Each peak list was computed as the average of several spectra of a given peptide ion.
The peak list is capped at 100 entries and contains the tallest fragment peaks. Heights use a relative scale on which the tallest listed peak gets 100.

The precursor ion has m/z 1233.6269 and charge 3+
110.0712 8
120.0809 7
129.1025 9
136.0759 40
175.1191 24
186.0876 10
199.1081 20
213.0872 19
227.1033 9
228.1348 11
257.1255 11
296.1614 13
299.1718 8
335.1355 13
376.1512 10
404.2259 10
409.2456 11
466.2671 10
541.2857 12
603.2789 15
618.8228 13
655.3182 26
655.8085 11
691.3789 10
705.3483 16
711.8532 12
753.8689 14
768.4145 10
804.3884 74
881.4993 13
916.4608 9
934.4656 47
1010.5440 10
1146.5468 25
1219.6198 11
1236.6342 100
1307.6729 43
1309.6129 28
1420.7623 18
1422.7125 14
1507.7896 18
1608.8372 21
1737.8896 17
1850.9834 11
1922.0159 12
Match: TPPLGPQDQPDYLNAAVALETSLAPEELLNHTQR, probability 98%
Modified residues: none | Elemental formula: C162H256N44O55 | Theoretical neutral mass: 3697.8588 Da | Intensity explained: 76% | Taxon: Escherichia coli | Residues whose order the peaks leave open: T1-P2, P6-Q7, D8-Q9, P10-D11, L13-V17, A18-L19, P25-E26, L29-N30, T32-Q33
Peak labels:
110.0712	immonium H
136.0759	immonium Y
175.1191	y1
186.0876	int(NA)
199.1081	b2
213.0872	int(PD)
227.1033	int(PE)
228.1348	int(LN)
257.1255	int(NAA)
296.1614	b3
299.1718	int(LNA)
376.1512	int(PDY)
404.2259	y3
409.2456	b4
466.2671	b5
541.2857	y4
603.2789	int(PDYLN)
618.8228	y10(2+)
691.3789	b7
768.4145	y6
881.4993	y7
916.4608	b9-H2O
934.4656	b9
1010.5440	y8
1146.5468	b11
1219.6198	y10-NH3
1236.6342	y10
1307.6729	y11
1309.6129	b12
1420.7623	y12
1507.7896	y13
1608.8372	y14
1737.8896	y15
1922.0159	y17

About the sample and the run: The biological source of the sample is Escherichia coli. Fragmented by HCD.